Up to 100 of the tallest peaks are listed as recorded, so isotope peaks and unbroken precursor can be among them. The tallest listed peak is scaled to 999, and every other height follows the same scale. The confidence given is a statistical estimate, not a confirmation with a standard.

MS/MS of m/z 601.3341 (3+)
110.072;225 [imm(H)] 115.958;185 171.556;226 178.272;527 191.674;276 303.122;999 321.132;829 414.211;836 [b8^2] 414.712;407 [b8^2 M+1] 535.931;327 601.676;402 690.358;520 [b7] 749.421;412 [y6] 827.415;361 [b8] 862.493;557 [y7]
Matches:
1) TAGLVM[Oxidation]THLILKDM[Oxidation]VK - 90%
PTMs: oxidation on M6 and oxidation on M14; Molecular formula: C79H140N20O23S2; Calculated monoisotopic mass: 1800.9842 Da; Cleavages seen: 4 of 15; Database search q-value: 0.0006; Organism: Homo sapiens

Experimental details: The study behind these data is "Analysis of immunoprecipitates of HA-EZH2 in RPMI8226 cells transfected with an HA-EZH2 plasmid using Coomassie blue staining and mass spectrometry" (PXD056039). Sampled organism(s): Homo sapiens. Sample details: strain: RPMI8226; material: myeloma cell line immunoprecipitate; genotype: transfected with HA-EZH2 plasmid; treatment: anti-HA immunoprecipitation (bait HA-EZH2); extract: anti-HA immunoprecipitate, SDS-PAGE gel band, trypsin digest. The proteins had been digested by trypsin. These are HCD spectra acquired on LTQ Orbitrap.